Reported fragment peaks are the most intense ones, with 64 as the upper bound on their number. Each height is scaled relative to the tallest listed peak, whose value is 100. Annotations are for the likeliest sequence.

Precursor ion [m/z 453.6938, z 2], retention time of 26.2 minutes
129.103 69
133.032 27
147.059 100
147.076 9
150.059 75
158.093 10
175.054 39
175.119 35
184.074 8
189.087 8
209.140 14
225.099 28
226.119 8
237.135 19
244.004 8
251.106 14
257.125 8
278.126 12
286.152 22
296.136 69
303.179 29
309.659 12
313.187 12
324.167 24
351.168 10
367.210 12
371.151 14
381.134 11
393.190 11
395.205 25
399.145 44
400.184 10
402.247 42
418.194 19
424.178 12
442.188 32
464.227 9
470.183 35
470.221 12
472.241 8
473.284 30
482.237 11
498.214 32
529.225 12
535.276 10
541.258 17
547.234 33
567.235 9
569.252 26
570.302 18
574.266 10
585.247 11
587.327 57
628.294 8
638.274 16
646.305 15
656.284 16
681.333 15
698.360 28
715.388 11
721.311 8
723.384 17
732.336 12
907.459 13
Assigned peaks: 150.059 is y1, 251.106 is y2, 574.266 is y5, 732.336 is y7, 175.054 is b2, 470.183 is b5, 569.252 is b6, 656.284 is b7, 638.274 is b7-18, 147.059 is a2, 442.188 is a5, 541.258 is a6, 278.126 is internal ASH-18, 296.136 is internal ASH, 324.167 is internal SHV, 395.205 is internal ASHV, 399.145 is internal CASH
Candidates, best first:
1. ACASHVSTM [99%]
Calculated mass: 905.3735 Da | Precursor mass error: -0.5 ppm | Bonds covered: 6 of 8 | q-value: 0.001 | Measured neutral mass: 905.373 Da

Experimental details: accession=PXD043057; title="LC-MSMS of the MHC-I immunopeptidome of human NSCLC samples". Sampled organism(s): Homo sapiens. Sample conditions: material: lung tumor tissue; clinical group: non-small cell lung carcinoma; extract: MHC class I immunoprecipitation (W6/32), eluted peptides. No protease was used to prepare these peptides. Analysis was carried out on orbitrap.